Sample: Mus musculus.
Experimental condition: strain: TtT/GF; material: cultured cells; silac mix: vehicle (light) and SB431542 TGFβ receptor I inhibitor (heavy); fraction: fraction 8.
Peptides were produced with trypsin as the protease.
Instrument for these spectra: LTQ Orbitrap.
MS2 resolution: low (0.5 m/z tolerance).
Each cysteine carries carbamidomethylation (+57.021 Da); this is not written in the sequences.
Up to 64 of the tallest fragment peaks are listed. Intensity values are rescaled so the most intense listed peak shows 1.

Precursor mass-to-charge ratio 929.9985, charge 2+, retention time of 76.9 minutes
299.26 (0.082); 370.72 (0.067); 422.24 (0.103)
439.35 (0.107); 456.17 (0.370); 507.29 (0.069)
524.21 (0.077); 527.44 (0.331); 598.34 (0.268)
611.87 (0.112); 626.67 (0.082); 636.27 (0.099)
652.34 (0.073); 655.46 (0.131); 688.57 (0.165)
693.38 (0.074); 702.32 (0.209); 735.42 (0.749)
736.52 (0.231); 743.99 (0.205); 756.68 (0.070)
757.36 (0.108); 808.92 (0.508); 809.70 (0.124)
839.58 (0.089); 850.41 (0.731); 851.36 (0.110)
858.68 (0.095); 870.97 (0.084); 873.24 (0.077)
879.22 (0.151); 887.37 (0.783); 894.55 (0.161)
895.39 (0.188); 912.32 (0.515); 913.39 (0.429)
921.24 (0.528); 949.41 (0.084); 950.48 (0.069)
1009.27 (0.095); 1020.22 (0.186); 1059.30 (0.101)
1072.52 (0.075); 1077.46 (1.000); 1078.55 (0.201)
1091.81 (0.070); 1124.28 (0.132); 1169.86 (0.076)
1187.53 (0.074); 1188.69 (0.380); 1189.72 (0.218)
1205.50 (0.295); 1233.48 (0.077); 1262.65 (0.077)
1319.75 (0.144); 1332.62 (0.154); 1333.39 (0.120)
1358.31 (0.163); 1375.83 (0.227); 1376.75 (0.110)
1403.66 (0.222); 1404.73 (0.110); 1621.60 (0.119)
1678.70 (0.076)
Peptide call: LELQGIQGAVDHAAAFGR(+6.02) - 99%
Modified residues: a heavy SILAC label on R18 | Molecular formula: C75[13C]6H129N25O25 | Calculated mass: 1857.9793 Da | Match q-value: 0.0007 | Precursor neutral mass: 1857.982 Da | Order not shown by the fragments: L3-Q4, G5-I6, A15-F16
Assignments: 1077.46 y11, 735.42 y7, 850.41 y8, 921.24 prec-H2O 2+, 808.92 y16 2+, 456.17 y4, 527.44 y5, 1205.50 y12, 598.34 y6, 736.52 y7 M+1, 1375.83 y14, 1403.66 b14, 702.32 b14 2+, 1078.55 y11 M+1, 688.57 y14 2+, 1332.62 b13, 1621.60 b16, 851.36 y8 M+1, 1376.75 y14 M+1, 1404.73 b14 M+1, 439.35 y4-NH3, 636.27 b6-H2O, 839.58 b8, 949.41 y9, 1233.48 a12, 873.24 y17 2+, 524.21 b5-NH3, 1678.70 b17, 693.38 b14-H2O 2+, 1187.53 y12-H2O